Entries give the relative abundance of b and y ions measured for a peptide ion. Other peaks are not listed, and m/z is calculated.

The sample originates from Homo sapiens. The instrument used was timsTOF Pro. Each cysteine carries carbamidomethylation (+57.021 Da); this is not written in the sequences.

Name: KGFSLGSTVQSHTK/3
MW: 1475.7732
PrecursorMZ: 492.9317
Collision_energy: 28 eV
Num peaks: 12
385.2194 81 y3
420.2242 69 b4
472.2514 26 y4
503.2718 57 b10²⁺
533.3082 68 b5
600.3100 68 y5
699.3784 100 y6
778.4094 57 b8
800.4261 62 y7
887.4581 67 y8
944.4796 54 y9
1144.5957 39 y11

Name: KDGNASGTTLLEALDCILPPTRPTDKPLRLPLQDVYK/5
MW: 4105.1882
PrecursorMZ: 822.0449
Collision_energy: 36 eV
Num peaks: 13
416.6934 90 b9²⁺
431.7371 80 y7²⁺
573.2627 77 b6
629.8173 98 b13²⁺
652.3301 45 y5
686.3594 39 b14²⁺
743.8728 86 b15²⁺
832.3795 31 b9
862.4669 77 y7
945.4636 55 b10
975.5510 53 y8
1058.5476 69 b11
1187.5902 100 b12

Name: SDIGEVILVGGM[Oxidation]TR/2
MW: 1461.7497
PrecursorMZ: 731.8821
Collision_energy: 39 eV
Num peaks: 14
373.1718 40 b4
480.2235 59 y4
502.2144 100 b5
537.2449 88 y5
601.2828 62 b6
636.3134 54 y6
714.3668 32 b7
749.3975 29 y7
827.4509 31 b8
862.4815 28 y8
926.5193 35 b9
961.5499 47 y9
1090.5925 40 y10
1147.6140 22 y11

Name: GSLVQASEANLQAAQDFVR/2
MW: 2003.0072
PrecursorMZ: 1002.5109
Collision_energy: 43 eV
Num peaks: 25
258.1448 40 b3
357.2133 45 b4
421.2558 55 y3
485.2718 50 b5
536.2827 42 y4
556.3090 40 b6
643.3409 36 b7
664.3413 57 y5
735.3784 100 y6
772.3835 13 b8
806.4155 49 y7
843.4207 49 b9
934.4741 65 y8
957.4636 15 b10
1047.5582 38 y9
1070.5476 42 b11
1161.6011 34 y10
1198.6062 25 b12
1232.6382 24 y11
1269.6433 37 b13
1361.6808 29 y12
1448.7129 57 y13
1468.7390 26 b15
1519.7500 24 y14
1647.8085 19 y15

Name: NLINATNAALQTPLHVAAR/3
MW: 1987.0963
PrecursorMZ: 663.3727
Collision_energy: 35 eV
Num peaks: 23
228.1343 56 b2
317.1932 38 y3
341.2183 54 b3
382.2323 35 y7²⁺
416.2616 53 y4
526.2984 33 b5
553.3205 98 y5
553.3275 89 y10²⁺
588.8460 42 y11²⁺
666.4045 36 y6
681.3860 46 y13²⁺
731.9099 98 y14²⁺
763.4573 100 y7
767.4285 60 y15²⁺
824.4499 33 y16²⁺
864.5050 45 y8
880.9919 81 y17²⁺
883.4632 25 b9
992.5636 72 y9
1105.6477 51 y10
1176.6848 20 y11
1247.7219 30 y12
1361.7648 17 y13

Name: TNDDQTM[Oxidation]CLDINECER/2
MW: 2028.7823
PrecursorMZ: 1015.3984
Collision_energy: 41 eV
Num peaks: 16
216.0979 53 b2
464.1922 67 y3
574.2103 97 b5
593.2348 100 y4
675.2580 69 b6
707.2777 63 y5
820.3618 59 y6
822.2934 69 b7
935.3887 90 y7
982.3241 74 b8
1048.4728 44 y8
1095.4081 78 b9
1208.5034 41 y9
1210.4351 55 b10
1355.5388 72 y10
1456.5865 45 y11

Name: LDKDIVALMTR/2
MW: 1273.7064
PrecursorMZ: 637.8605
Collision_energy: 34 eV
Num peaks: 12
357.2133 79 b3
407.2071 61 y3
472.2402 37 b4
520.2912 33 y4
585.3243 32 b5
591.3283 52 y5
684.3926 40 b6
690.3967 97 y6
755.4298 48 b7
803.4808 26 y7
918.5077 100 y8
1161.6296 17 y10

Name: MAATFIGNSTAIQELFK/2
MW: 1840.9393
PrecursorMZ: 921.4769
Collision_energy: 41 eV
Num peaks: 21
274.1220 45 b3
294.1812 40 y2
375.1697 73 b4
407.2653 60 y3
522.2381 72 b5
536.3079 75 y4
635.3221 50 b6
664.3665 44 y5
692.3436 34 b7
777.4505 42 y6
806.3865 60 b8
848.4876 47 y7
893.4186 70 b9
949.5353 30 y8
1036.5674 32 y9
1065.5034 46 b11
1150.6102 100 y10
1207.6317 53 y11
1320.7158 36 y12
1467.7842 61 y13
1548.7727 21 b15

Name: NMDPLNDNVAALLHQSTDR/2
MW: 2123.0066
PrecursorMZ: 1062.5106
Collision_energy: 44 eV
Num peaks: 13
290.1459 100 y2
391.1936 44 y3
478.2256 25 y4
571.2545 26 b5
606.2842 75 y5
743.3431 6 y6
800.3243 36 b7
856.4272 60 y7
969.5112 41 y8
1013.4357 42 b9
1040.5483 95 y9
1111.5854 20 y10
1553.7666 35 y14

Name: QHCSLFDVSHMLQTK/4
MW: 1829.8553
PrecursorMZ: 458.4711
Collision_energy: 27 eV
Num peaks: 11
248.1605 100 y2
266.1248 51 b2
489.3031 57 y4
529.7686 86 y9²⁺
603.3028 74 y10²⁺
620.3436 39 y5
626.2715 49 b5
757.4025 62 y6
844.4346 51 y7
943.5030 62 y8
1058.5299 26 y9

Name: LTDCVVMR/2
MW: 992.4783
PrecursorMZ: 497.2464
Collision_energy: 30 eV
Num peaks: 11
215.1390 3 b2
306.1594 5 y2
330.1660 6 b3
405.2278 15 y3
490.1966 3 b4
504.2963 29 y4
589.2650 1 b5
664.3269 58 y5
688.3334 2 b6
779.3539 100 y6
880.4016 8 y7